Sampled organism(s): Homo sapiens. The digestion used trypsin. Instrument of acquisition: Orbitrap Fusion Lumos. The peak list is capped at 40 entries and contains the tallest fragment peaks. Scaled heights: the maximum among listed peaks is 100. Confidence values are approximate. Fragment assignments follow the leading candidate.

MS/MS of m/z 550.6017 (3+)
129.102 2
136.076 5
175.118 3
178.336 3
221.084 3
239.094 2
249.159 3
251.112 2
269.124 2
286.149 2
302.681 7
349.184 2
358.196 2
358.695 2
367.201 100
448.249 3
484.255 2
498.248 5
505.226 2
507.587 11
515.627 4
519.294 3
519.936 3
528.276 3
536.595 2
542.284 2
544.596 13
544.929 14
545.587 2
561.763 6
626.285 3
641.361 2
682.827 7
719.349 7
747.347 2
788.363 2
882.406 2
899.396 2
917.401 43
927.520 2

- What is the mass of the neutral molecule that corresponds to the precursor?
  1648.783 Da, where the mass equals 3 times (m/z − 1.00728).

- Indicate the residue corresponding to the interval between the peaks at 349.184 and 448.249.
  The spacing comes out at 99.065. That corresponds to valine (V), residue mass 99.068.

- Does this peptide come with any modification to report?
  Affirmative: carboxymethylation on C6.

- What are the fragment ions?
  y1 175.118, y3 349.184, y4 448.249, y5 2+ 302.681, y6 2+ 367.201, y8 2+ 505.226, y9 2+ 561.763, y10 2+ 626.285, y11 2+ 682.827, y12 3+ 507.587, b2 286.149, b4 528.276, b5 641.361, b7 917.401, y6-H2O 2+ 358.196, b2-NH3 269.124, b7-H2O 899.396, parent-H2O 3+ 544.596, parent-NH3 3+ 544.929

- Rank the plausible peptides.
  ERLELC[+58.0055]DERVSSR
Reliability: 99%